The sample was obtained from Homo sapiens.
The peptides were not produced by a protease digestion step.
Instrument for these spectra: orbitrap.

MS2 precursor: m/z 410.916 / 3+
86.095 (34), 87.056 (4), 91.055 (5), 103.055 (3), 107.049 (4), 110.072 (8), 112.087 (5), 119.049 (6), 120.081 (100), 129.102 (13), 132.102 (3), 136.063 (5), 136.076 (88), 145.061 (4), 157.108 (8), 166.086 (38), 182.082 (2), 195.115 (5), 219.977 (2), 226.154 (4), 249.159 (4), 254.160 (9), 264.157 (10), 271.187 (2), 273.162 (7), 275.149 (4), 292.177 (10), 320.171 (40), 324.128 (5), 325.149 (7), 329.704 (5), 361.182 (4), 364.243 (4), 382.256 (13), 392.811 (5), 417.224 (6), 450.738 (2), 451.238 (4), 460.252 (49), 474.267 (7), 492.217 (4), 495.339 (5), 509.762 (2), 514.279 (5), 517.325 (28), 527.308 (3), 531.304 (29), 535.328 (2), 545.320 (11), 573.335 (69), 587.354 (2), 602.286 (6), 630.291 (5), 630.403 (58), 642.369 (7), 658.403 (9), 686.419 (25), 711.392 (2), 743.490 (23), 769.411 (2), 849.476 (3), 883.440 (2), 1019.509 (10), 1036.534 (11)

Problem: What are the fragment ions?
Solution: 136.076 = immonium Y, 573.335 = y5, 630.403 = a5, 460.252 = y4, 86.095 = immonium L/I, 517.325 = a4, 686.419 = y6, 382.256 = b3, 545.320 = b4, 264.157 = b4-H2O²⁺, 254.160 = b2, 658.403 = b5, 273.162 = b4²⁺, 112.087 = immonium R-NH3, 329.704 = b5²⁺, 364.243 = b3-H2O, 849.476 = y7, 527.308 = b4-H2O

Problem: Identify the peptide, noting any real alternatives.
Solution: RPKYLLGREV, 99%

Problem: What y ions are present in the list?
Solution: y4, y5, y6 and y7.

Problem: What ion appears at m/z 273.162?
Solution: The m/z 273.162 peak is b4²⁺, meaning the first 4 residues (RPKY), charge 2+.

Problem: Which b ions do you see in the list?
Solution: b2, b3, b4 and b5.

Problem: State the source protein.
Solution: G2/mitotic-specific cyclin-B1 (CCNB1, P14635), residues 188 to 197.